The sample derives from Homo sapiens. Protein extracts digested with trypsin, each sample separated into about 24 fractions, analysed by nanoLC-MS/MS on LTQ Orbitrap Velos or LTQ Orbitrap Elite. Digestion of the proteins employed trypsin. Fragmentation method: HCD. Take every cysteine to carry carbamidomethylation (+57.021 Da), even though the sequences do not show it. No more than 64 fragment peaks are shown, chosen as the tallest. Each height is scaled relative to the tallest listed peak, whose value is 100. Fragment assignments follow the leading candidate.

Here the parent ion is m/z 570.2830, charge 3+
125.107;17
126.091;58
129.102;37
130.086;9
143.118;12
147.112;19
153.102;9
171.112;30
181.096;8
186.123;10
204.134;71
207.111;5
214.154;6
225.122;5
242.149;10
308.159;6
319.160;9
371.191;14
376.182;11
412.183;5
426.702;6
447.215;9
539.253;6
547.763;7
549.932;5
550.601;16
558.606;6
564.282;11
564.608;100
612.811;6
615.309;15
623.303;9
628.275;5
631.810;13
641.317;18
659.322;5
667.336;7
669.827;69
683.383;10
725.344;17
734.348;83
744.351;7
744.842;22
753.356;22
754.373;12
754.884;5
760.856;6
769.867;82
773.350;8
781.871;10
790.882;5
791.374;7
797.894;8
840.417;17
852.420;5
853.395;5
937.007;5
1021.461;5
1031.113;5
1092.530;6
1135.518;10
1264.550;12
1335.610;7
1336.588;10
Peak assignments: 147.112 [y1], 204.134 [y2], 319.160 [y3], 376.182 [y4], 447.215 [y5], 615.309 [y7], 308.159 [y7^2], 840.417 [y10], 612.811 [y15^2], 641.317 [y16^2], 669.827 [y17^2], 734.348 [y18^2], 769.867 [y19^2], 171.112 [b1], 242.149 [b2], 371.191 [b3], 547.763 [b13^2], 631.810 [b15^2], 667.336 [b16^2], 753.356 [b18^2], 781.871 [b19^2], 129.102 [y1-18], 130.086 [y1-17], 186.123 [y2-18], 760.856 [y19-18^2], 225.122 [b2-17], 426.702 [b10-17^2], 539.253 [b13-17^2], 623.303 [b15-17^2], 744.351 [b18-18^2], 744.842 [b18-17^2], 773.350 [b19-17^2], 143.118 [a1], 214.154 [a2], 564.282 [precursor-18^3], 564.608 [precursor-17^3], 412.183 [PAAGD internal]
Matches:
  (ac)-KAEGGGGGGRPGAPAAGDGK [99%]
Mods: acetylation on the N-terminus; Elemental formula: C69H113N25O26; Precursor error: -1.0 ppm; Protein match: Heterogeneous nuclear ribonucleoprotein U (HNRNPU, Q00839); Residues: 215-234; Organism: Homo sapiens; Observed mass: 1707.827 Da